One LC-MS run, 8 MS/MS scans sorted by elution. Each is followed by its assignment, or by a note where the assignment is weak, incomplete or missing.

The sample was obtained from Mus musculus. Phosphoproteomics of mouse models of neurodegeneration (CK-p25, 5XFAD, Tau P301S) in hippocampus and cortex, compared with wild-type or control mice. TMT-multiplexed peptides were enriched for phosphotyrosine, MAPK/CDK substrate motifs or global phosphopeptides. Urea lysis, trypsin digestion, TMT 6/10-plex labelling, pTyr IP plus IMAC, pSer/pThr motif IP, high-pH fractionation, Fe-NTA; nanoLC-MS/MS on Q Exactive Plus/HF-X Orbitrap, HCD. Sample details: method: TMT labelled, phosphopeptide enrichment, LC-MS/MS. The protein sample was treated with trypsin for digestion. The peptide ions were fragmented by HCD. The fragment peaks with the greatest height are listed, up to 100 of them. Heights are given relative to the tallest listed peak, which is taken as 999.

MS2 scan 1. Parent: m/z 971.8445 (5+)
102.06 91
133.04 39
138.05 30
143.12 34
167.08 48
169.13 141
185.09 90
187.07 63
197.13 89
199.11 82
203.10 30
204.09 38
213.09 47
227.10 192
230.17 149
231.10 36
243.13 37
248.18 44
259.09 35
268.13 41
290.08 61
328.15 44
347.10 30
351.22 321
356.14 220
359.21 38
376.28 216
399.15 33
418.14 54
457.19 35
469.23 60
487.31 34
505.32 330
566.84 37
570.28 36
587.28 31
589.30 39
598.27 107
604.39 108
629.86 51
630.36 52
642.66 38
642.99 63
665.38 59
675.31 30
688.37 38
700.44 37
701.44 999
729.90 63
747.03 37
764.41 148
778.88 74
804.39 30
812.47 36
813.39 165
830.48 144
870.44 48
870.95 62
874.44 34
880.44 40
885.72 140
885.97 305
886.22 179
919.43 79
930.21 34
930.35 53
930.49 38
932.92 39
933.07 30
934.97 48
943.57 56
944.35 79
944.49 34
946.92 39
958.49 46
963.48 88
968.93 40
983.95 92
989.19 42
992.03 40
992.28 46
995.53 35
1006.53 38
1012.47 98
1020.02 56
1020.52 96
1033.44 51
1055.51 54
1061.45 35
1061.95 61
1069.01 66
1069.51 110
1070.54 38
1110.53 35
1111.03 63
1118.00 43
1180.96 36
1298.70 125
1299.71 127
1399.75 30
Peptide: [TMT6plex]-ETEVSK[TMT6plex]GS[Phospho]AES[Phospho]PDEGITTTEGEGEC[Carbamidomethyl]EQTPEELEPVEK[TMT6plex] (prob. 75%); else [TMT6plex]-ETEVS[Phospho]K[TMT6plex]GSAES[Phospho]PDEGITTTEGEGEC[Carbamidomethyl]EQTPEELEPVEK[TMT6plex] (prob. 25%)
Same sequence; the site is what is uncertain.
Protein's organism: Mus musculus
Measured neutral mass: 4854.186 Da
Matched peaks for the first candidate: 701.44 = y4, 505.32 = y2, 351.22 = y4++, 356.14 = internal-PEE, 376.28 = y1, 227.10 = internal-PE, 813.39 = b11-H3PO4++, 230.17 = whole tag, 764.41 = y11++, 830.48 = y5, 169.13 = internal-PV-CO, 1299.71 = y9 13C, 1298.70 = y9, 1069.51 = b16-H3PO4++ 13C, 604.39 = y3, 598.27 = internal-PEELE, 1012.47 = b15-H3PO4++, 983.95 = b14-H3PO4++, 102.06 = Imm-E, 185.09 = internal-PD-CO, 197.13 = internal-PV, 199.11 = internal-TP, 919.43 = b13-H3PO4++, 778.88 = b10++, 1069.01 = b16-H3PO4++, 729.90 = b10-H3PO4++, 187.07 = internal-EG, 290.08 = internal-EC[Carbamidomethyl], 1061.95 = b15++ 13C, 469.23 = internal-PEEL, 665.38 = b9-H3PO4++, 943.57 = y6, 418.14 = internal-C[Carbamidomethyl]EQ, 630.36 = b8-H3PO4++ 13C, 629.86 = b8-H3PO4++, 213.09 = internal-PD, 328.15 = internal-TPE, 1118.00 = b16++, 133.04 = Imm-C(cam), 589.30 = b3, 359.21 = b1, 688.37 = b4, 243.13 = internal-EL, 566.84 = b6++, 231.10 = internal-TE, 812.47 = y5-H2O, 1061.45 = b15++, 457.19 = internal-TPEE, 259.09 = internal-EE, 487.31 = y2-H2O, 399.15 = internal-PDEG, 347.10 = internal-GEC[Carbamidomethyl], 1399.75 = y10, 203.10 = internal-TT

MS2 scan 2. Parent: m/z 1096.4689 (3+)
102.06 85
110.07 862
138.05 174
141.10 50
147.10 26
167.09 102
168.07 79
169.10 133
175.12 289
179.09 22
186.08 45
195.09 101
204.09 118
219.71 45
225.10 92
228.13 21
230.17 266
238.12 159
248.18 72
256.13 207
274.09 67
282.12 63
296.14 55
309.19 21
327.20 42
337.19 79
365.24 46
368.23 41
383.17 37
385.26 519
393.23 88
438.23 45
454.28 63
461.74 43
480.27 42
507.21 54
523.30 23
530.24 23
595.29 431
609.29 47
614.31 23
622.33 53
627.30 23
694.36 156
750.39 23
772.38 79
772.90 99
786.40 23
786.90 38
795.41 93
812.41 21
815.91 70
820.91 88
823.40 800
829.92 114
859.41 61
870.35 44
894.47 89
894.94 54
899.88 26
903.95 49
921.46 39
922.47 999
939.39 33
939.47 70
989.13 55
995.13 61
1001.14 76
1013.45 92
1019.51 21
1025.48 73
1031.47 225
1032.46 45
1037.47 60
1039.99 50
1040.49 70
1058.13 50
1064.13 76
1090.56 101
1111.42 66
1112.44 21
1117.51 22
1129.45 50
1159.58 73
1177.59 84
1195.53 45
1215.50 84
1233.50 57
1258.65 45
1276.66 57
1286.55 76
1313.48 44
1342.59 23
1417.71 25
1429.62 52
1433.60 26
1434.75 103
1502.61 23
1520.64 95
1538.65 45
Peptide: [TMT6plex]-YSDVEVPASVTGHS[Phospho]FASDGDSGTC[Carbamidomethyl]S[Phospho]PLR (prob. 35%); else [TMT6plex]-YSDVEVPASVTGHSFAS[Phospho]DGDSGTC[Carbamidomethyl]S[Phospho]PLR (prob. 30%); else [TMT6plex]-YSDVEVPASVTGHSFASDGDS[Phospho]GTC[Carbamidomethyl]S[Phospho]PLR (prob. 30%)
Same sequence; the site is what is uncertain.
Protein's organism: Mus musculus
Measured neutral mass: 3286.385 Da
Matched peaks for the first candidate: 922.47 = b6, 110.07 = Imm-H, 823.40 = b5, 385.26 = y3, 595.29 = b3, 175.12 = y1, 230.17 = whole tag, 256.13 = internal-PAS, 238.12 = internal-PAS-H2O, 694.36 = b4, 169.10 = internal-PA, 167.09 = internal-GH-CO, 195.09 = internal-GH, 1090.56 = b8, 795.41 = a5, 393.23 = b1, 820.91 = b14-H3PO4++, 102.06 = Imm-E, 1177.59 = b9, 772.38 = y7-H3PO4, 1159.58 = b9-H2O, 1111.42 = y10-H2O, 454.28 = y4-H3PO4, 859.41 = y8-H3PO4, 1276.66 = b10, 296.14 = internal-TGH, 141.10 = internal-PA-CO, 365.24 = a1, 1258.65 = b10-H2O, 870.35 = y7, 1313.48 = y12-H2O, 480.27 = b2, 368.23 = y3-NH3, 786.90 = b13++ 13C, 614.31 = y5-H3PO4, 786.40 = b13++

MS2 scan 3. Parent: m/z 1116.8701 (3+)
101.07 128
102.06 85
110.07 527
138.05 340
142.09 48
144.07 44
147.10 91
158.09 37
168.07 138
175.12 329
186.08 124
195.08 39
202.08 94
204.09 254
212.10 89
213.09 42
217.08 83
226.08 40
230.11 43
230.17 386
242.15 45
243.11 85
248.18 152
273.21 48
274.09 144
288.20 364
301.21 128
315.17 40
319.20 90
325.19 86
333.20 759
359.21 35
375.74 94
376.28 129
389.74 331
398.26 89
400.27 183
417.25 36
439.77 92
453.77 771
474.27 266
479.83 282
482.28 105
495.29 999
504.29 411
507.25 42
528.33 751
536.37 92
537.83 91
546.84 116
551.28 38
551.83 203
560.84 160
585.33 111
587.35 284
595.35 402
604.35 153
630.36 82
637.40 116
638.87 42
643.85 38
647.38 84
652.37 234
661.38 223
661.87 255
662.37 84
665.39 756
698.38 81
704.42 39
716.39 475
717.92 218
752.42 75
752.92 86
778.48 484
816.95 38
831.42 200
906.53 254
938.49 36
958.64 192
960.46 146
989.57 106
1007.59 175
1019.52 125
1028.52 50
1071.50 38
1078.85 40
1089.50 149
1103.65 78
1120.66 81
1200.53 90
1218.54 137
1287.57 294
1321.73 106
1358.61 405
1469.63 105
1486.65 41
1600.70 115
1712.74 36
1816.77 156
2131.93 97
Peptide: [TMT6plex]-AVQHLQTISNLSENQAS[Phospho]EEEDELGELR (prob. 99%)
Theoretical neutral mass: 3347.5721 Da
Mass error: +4.9 ppm
Matched intensity: 78%
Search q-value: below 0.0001
Protein's organism: Mus musculus
Measured neutral mass: 3347.588 Da
Residues the ladder does not order: S12-S17
Matched peaks: 495.29 = b7-H2O++, 453.77 = b6++, 333.20 = b4++, 665.39 = b4, 528.33 = b3, 110.07 = Imm-H, 778.48 = b5, 716.39 = y6, 504.29 = b7++, 1358.61 = y12-H3PO4, 595.35 = b9-H2O++, 230.17 = whole tag, 288.20 = y2, 389.74 = b5++, 175.12 = y1, 1287.57 = y11-H3PO4, 587.35 = y5, 474.27 = y4, 661.87 = b10++ 13C, 906.53 = b6, 652.37 = b10-H2O++, 661.38 = b10++, 717.92 = b11++, 551.83 = b8-H2O++, 831.42 = y7, 400.27 = b2, 1007.59 = b7, 560.84 = b8++, 1816.77 = y16-H3PO4, 604.35 = b9++, 1089.50 = y9, 960.46 = y8, 1218.54 = y10, 301.21 = b1, 101.07 = Imm-Q, 637.40 = a4, 1600.70 = y14-H3PO4, 989.57 = b7-H2O, 1321.73 = b10, 202.08 = internal-SN, 1200.53 = y10-H2O, 212.10 = internal-QT-H2O, 752.92 = b12-NH3++, 102.06 = Imm-E, 243.11 = internal-NQ, 647.38 = b4-H2O, 217.08 = internal-SE, 1120.66 = b8, 698.38 = y6-H2O, 752.42 = b12-H2O++, 273.21 = a1, 242.15 = internal-LQ, 230.11 = internal-QT, 315.17 = internal-ISN, 1071.50 = y9-H2O, 816.95 = b13-H2O++, 158.09 = y1-NH3, 938.49 = b15-NH3++, 417.25 = y3

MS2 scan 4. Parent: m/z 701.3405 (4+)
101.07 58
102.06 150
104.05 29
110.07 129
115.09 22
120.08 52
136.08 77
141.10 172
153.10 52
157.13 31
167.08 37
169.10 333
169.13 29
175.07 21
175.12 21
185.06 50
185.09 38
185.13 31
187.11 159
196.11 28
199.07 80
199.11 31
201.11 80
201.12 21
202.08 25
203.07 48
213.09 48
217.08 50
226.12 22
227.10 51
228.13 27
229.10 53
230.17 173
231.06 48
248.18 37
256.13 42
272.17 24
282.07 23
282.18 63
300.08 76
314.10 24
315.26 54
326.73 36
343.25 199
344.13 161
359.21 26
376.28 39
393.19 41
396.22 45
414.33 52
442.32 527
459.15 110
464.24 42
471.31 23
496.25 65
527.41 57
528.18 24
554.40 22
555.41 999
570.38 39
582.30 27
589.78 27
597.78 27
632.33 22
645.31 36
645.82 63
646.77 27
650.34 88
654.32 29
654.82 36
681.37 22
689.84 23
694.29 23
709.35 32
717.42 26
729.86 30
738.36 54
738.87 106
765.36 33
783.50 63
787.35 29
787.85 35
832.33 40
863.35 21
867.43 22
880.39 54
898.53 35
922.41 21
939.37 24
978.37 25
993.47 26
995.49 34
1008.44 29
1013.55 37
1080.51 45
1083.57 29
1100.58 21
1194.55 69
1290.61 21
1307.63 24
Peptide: [TMT6plex]-LVLPMDDSEPALNSLDDTRHS[Phospho]PA (prob. 95%)
Theoretical neutral mass: 2801.3146 Da
Mass error: +6.5 ppm
Matched intensity: 73%
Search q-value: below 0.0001
Protein's organism: Mus musculus
Measured neutral mass: 2801.333 Da
Residues the ladder does not order: P4-M5, P10-L12, N13-L15, D17-S21, P22-A23
Matched peaks: 555.41 = b3, 442.32 = b2, 169.10 = y2-H2O, 343.25 = b1, 230.17 = whole tag, 344.13 = internal-PMD, 187.11 = y2, 102.06 = Imm-E, 110.07 = Imm-H, 459.15 = internal-PMDD, 650.34 = y6-H3PO4, 201.11 = internal-PM-CO, 199.07 = internal-SE-H2O, 1194.55 = y11-H3PO4, 783.50 = b5, 282.18 = internal-PAL, 527.41 = a3, 880.39 = y8-H3PO4, 315.26 = a1, 738.36 = y14-H3PO4++, 229.10 = internal-PM, 414.33 = a2, 227.10 = internal-EP, 185.06 = internal-DS-H2O, 217.08 = internal-SE, 203.07 = internal-DS, 231.06 = internal-DD, 396.22 = internal-PALN, 1080.51 = y10-H3PO4, 256.13 = y3-H3PO4, 393.19 = y4-H3PO4, 1013.55 = b7, 654.82 = y12-H3PO4++ 13C, 898.53 = b6, 787.85 = y14++ 13C, 765.36 = y7-H3PO4, 157.13 = internal-AL-CO, 185.13 = internal-AL, 199.11 = internal-EP-CO, 787.35 = y14++, 104.05 = Imm-M, 654.32 = y12-H3PO4++, 646.77 = y11++, 597.78 = y11-H3PO4++, 228.13 = internal-LN, 993.47 = y9-H3PO4, 202.08 = internal-NS, 978.37 = y8, 1307.63 = y12-H3PO4, 689.84 = y13-H3PO4++, 201.12 = internal-SL, 863.35 = y7, 175.07 = internal-DS-CO, 1100.58 = b8

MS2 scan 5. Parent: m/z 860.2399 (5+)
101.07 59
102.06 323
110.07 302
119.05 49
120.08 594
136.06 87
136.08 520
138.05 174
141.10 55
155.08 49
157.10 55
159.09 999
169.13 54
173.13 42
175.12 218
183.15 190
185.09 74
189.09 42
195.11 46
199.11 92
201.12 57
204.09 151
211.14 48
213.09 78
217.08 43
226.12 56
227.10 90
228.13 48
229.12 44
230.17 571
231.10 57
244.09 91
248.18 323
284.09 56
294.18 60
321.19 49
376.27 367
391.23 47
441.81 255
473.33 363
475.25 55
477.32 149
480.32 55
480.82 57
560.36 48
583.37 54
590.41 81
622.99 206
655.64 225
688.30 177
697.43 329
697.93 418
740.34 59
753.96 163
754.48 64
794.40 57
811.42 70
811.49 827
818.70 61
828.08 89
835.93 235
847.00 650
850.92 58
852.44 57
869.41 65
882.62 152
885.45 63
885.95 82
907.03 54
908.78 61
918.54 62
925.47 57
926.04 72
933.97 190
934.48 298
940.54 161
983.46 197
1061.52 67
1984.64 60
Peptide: [TMT6plex]-K[TMT6plex]VPVPEGLDLDAWINEPPS[Phospho]DS[Phospho]ESEDEK[TMT6plex]PK[TMT6plex] (prob. 35%); else [TMT6plex]-K[TMT6plex]VPVPEGLDLDAWINEPPSDS[Phospho]ES[Phospho]EDEK[TMT6plex]PK[TMT6plex] (prob. 35%); else [TMT6plex]-K[TMT6plex]VPVPEGLDLDAWINEPPS[Phospho]DSES[Phospho]EDEK[TMT6plex]PK[TMT6plex] (prob. 20%)
Same sequence; the site is what is uncertain.
Protein's organism: Mus musculus
Measured neutral mass: 4296.163 Da
Matched peaks for the first candidate: 159.09 = Imm-W, 811.49 = b11++, 847.00 = b12++, 230.17 = whole tag, 697.93 = b9++ 13C, 376.27 = y1, 473.33 = y2, 697.43 = b9++, 102.06 = Imm-E, 441.81 = b4++, 688.30 = y13+++, 753.96 = b10++, 882.62 = b4, 294.18 = internal-PVP, 480.82 = y4++ 13C, 480.32 = y4++, 583.37 = b7++

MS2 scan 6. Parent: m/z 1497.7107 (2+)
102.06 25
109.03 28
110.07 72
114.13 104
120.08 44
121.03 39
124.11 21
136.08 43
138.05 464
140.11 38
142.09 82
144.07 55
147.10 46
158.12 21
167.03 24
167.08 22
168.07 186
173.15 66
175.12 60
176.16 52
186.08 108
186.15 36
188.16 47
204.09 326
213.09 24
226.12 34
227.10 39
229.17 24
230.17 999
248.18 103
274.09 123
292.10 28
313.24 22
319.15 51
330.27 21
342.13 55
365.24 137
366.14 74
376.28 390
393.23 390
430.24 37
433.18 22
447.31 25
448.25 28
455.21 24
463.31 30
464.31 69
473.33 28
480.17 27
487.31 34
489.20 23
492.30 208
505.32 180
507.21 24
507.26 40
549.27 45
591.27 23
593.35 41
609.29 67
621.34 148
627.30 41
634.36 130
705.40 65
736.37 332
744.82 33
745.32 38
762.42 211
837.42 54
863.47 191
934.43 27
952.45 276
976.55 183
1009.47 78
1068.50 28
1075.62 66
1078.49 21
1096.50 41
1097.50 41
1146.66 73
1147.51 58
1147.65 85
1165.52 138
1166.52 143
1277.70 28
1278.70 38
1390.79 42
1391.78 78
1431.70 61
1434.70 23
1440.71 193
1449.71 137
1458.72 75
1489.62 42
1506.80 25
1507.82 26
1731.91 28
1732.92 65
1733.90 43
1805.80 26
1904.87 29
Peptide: [TMT6plex]-YVEDTDGSS[Phospho]PEDLMAVLTGAEEK[TMT6plex] (prob. 98%)
Theoretical neutral mass: 2993.3870 Da
Mass error: +6.6 ppm
Matched intensity: 57%
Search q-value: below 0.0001
Protein's organism: Mus musculus
Measured neutral mass: 2993.407 Da
Residues the ladder does not order: P10-D12
Matched peaks: 230.17 = whole tag, 393.23 = b1, 376.28 = y1, 736.37 = b4, 952.45 = b6, 762.42 = y5, 492.30 = b2, 863.47 = y6, 976.55 = y7, 505.32 = y2, 621.34 = b3, 1166.52 = b9-H3PO4 13C, 1165.52 = b9-H3PO4, 365.24 = a1, 634.36 = y3, 1147.65 = y9 13C, 1009.47 = b7, 1146.66 = y9, 464.31 = a2, 1075.62 = y8, 705.40 = y4, 342.13 = internal-PED, 837.42 = b5, 136.08 = Imm-Y, 1390.79 = y11, 593.35 = a3, 1097.50 = b8 13C, 1096.50 = b8, 227.10 = internal-PE, 1278.70 = y10 13C, 487.31 = y2-H2O, 1068.50 = a8, 1731.91 = y14, 1277.70 = y10, 934.43 = b6-H2O, 102.06 = Imm-E, 455.21 = internal-PEDL, 489.20 = internal-EDLM, 1078.49 = b8-H2O

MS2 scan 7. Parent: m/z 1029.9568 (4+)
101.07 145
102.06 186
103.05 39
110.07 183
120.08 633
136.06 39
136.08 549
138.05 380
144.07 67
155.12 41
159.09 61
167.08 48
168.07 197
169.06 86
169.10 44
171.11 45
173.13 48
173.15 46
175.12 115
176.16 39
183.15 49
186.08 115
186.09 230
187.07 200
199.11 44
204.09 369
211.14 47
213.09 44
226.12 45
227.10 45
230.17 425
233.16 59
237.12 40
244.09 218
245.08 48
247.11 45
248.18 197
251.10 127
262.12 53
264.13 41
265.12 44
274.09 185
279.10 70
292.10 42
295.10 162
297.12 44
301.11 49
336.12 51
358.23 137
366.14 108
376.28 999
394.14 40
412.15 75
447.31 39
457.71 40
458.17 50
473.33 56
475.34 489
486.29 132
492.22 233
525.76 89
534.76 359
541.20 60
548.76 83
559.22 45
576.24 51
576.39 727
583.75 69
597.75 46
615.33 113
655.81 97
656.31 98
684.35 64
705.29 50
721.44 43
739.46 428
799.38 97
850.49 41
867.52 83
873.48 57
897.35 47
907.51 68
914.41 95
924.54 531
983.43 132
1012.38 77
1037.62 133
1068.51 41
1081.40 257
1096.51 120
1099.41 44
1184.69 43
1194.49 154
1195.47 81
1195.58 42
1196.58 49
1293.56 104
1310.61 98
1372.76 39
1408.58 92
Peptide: [TMT6plex]-QQES[Phospho]DDS[Phospho]LVDYGEGGEGQFNEDGSFIGQYTVK[TMT6plex] (prob. 99%)
Theoretical neutral mass: 4115.7604 Da
Mass error: +9.1 ppm
Matched intensity: 61%
Protein's organism: Mus musculus
Measured neutral mass: 4115.798 Da
Residues the ladder does not order: S4-D5, S7-S24
Matched peaks: 376.28 = y1, 576.39 = y3, 120.08 = Imm-F, 136.08 = Imm-Y, 924.54 = y6, 475.34 = y2, 739.46 = y4, 230.17 = whole tag, 1081.40 = b7-H3PO4, 186.09 = internal-GQ, 244.09 = internal-NE, 187.07 = internal-GE, 102.06 = Imm-E, 1194.49 = b8-H3PO4, 101.07 = Imm-Q, 358.23 = b1, 1037.62 = y7, 486.29 = b2, 251.10 = internal-DY-CO, 615.33 = b3, 1293.56 = b9-H3PO4, 799.38 = b5-H3PO4, 914.41 = b6-H3PO4, 1408.58 = b10-H3PO4, 169.06 = internal-GE-H2O, 867.52 = y5, 1012.38 = b6, 279.10 = internal-DY, 907.51 = y6-NH3, 684.35 = b4-H3PO4, 262.12 = internal-FN, 336.12 = internal-DYG, 301.11 = internal-GEGG, 245.08 = internal-ED, 897.35 = b5, 171.11 = internal-IG, 247.11 = internal-YT-H2O, 265.12 = internal-YT, 1184.69 = y8, 721.44 = y4-H2O, 850.49 = y5-NH3, 237.12 = internal-YT-CO

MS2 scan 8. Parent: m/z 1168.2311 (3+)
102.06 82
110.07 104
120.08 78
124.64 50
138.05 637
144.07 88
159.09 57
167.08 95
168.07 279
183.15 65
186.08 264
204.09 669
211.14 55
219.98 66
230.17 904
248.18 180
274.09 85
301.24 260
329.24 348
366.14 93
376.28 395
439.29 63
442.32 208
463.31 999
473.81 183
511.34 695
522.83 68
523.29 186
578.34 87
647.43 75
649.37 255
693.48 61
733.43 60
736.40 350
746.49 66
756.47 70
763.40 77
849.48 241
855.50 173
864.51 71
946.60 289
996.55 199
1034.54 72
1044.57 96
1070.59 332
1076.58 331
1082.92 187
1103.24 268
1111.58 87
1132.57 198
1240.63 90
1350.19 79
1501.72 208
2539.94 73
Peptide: [TMT6plex]-VFAT[Phospho]DRDS[Phospho]GPNGRLTYSLQQLSEDSK[TMT6plex] (prob. 20%); else [TMT6plex]-VFATDRDS[Phospho]GPNGRLTYS[Phospho]LQQLSEDSK[TMT6plex] (prob. 10%); else [TMT6plex]-VFATDRDS[Phospho]GPNGRLT[Phospho]YSLQQLSEDSK[TMT6plex] (prob. 5%); else [TMT6plex]-VFATDRDS[Phospho]GPNGRLTYSLQQLS[Phospho]EDSK[TMT6plex] (prob. 5%)
Same sequence; the site is what is uncertain.
Measured neutral mass: 3501.671 Da
Matched peaks for the first candidate: 463.31 = y2, 230.17 = whole tag, 376.28 = y1, 329.24 = b1, 301.24 = a1, 578.34 = y3, 1111.58 = y18++, 102.06 = Imm-E, 120.08 = Imm-F, 1034.54 = y16++